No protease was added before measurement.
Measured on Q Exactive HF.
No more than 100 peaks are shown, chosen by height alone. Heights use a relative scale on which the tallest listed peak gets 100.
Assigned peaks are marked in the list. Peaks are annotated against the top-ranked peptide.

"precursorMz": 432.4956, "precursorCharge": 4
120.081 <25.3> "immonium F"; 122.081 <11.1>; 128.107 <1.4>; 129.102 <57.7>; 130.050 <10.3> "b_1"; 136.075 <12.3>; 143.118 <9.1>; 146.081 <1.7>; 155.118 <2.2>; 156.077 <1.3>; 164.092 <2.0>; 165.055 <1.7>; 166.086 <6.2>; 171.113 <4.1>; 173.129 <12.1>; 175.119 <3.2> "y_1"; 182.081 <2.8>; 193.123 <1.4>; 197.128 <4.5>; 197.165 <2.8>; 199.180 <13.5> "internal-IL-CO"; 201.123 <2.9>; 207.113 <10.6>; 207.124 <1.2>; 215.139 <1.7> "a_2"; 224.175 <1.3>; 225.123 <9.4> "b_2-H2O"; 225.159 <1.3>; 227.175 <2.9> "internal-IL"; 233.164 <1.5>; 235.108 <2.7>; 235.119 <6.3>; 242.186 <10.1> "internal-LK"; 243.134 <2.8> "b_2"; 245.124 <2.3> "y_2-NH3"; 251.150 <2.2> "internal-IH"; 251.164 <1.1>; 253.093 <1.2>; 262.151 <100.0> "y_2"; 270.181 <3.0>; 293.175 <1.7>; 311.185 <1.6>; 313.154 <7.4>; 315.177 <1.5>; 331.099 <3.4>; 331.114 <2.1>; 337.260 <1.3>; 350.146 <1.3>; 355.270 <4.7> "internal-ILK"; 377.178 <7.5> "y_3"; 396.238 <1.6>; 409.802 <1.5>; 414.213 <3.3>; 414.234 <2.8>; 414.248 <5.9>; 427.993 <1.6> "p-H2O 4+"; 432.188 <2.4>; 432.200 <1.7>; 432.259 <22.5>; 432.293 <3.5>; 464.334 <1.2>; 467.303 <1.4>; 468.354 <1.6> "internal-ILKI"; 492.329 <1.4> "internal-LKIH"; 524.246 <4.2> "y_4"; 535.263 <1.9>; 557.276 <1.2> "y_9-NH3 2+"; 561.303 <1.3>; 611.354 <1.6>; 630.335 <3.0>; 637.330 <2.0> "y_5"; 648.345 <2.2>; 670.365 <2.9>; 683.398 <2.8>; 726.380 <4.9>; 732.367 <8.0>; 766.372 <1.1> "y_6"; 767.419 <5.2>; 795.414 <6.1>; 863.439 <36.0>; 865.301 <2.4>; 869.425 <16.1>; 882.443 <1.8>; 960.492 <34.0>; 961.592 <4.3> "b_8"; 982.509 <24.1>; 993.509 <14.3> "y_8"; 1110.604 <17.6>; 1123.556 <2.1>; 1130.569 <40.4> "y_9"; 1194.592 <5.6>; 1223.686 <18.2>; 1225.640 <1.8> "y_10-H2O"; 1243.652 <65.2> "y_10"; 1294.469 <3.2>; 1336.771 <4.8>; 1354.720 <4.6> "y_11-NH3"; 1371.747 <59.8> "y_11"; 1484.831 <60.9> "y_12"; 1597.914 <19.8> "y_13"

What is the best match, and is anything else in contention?
[+42.0106]-SILKIHAREIFDSR (almost certain)

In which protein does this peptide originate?
Alpha-enolase (ENO1, P06733, Homo sapiens), residues 2 to 15.